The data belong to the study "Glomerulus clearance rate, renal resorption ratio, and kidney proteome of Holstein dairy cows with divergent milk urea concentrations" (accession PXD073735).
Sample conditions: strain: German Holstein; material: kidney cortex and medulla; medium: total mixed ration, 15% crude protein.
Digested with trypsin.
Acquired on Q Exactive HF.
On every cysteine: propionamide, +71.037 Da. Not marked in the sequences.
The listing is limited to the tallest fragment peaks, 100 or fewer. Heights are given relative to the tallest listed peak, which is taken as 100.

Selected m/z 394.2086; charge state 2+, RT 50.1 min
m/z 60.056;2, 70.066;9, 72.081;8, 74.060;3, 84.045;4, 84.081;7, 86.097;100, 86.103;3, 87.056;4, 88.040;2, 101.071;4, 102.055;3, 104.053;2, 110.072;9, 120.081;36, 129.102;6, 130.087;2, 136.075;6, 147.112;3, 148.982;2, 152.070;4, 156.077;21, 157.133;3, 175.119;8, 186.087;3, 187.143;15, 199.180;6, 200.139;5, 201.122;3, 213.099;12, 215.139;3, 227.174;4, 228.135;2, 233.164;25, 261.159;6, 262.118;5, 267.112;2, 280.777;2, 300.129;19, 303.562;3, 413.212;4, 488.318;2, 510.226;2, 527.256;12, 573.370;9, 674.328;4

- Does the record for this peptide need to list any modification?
  Nope.

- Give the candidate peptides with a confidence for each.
  LFNISGH
Reliability: 99%

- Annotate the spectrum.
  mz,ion
156.077,y1 +H
213.099,y2 +G
300.129,y3 +S
413.212,y4 +I
527.256,y5 +N
674.328,y6 +F
261.159,b2 +LF
510.226,y5-NH3
233.164,a2
200.139,internal-NI-CO
201.122,internal-IS
228.135,internal-NI
262.118,internal-FN
86.097,Imm-L/I
87.056,Imm-N
110.072,Imm-H
120.081,Imm-F

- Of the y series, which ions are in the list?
  y1, y2, y3, y4, y5 and y6.

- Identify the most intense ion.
  The identity of the m/z 86.097 peak is Imm-L/I: the immonium ion of leucine or isoleucine.

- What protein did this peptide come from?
  NADH dehydrogenase [ubiquinone] flavoprotein 1, mitochondrial (NDUFV1, P25708), residues 275 to 281.